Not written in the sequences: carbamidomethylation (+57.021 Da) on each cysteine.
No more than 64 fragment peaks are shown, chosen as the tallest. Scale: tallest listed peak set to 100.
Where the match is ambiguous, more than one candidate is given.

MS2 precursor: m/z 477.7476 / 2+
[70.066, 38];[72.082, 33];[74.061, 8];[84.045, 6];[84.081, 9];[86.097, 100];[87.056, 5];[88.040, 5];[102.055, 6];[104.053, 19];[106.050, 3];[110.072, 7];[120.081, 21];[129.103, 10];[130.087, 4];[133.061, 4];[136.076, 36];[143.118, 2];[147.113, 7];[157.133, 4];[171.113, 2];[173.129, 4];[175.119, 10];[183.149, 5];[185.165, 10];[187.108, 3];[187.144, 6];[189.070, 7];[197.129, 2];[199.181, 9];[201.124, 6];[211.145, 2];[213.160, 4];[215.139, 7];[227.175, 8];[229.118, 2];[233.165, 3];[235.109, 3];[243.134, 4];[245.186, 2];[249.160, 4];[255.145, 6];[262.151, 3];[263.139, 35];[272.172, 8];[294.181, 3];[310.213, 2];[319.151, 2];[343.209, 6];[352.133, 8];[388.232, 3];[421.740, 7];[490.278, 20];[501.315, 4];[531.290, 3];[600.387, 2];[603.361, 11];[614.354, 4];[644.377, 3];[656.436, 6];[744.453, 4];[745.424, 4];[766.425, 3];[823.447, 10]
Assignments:
86.10  immonium L/I
70.07  immonium P
136.08  immonium Y
120.08  immonium F
490.28  y4
104.05  immonium M
603.36  y5
175.12  y1
823.45  y7
272.17  y2
352.13  b3
189.07  b2
343.21  y3
255.15  y2-NH3
766.43  y6
Peptide call: MGYLFAPR (secure)
Modified residues: none
Formula: C45H67N11O10S
Theoretical neutral mass: 953.4793 Da
Error: +1.4 ppm
Share of listed intensity explained: 51%
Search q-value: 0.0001
Source protein: Acyl-CoA synthetase (GL50803_0086511, A0A644F3M5)
Location: 300-307
Species: Giardia intestinalis
Order not fixed by the main ion series: none

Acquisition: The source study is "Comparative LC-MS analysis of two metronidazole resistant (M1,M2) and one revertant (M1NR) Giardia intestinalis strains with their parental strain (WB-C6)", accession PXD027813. This sample is of Giardia lamblia ATCC 50803 origin. Trophozoites grown to 80% confluence in TYI-S-33, PBS-washed pellets lysed in octyl glucopyranoside/6 M urea, reduced, alkylated, on-filter trypsin digest; label-free 150 min C18 reversed-phase gradient on Q Exactive Plus Orbitrap. Conditions of this sample: material: trophozoite cells; medium: TYI-S-33; strain: WB-C6; genotype: parental, metronidazole sensitive. Proteolysis was carried out with trypsin. Note that the data were acquired on Q Exactive Plus with HCD fragmentation.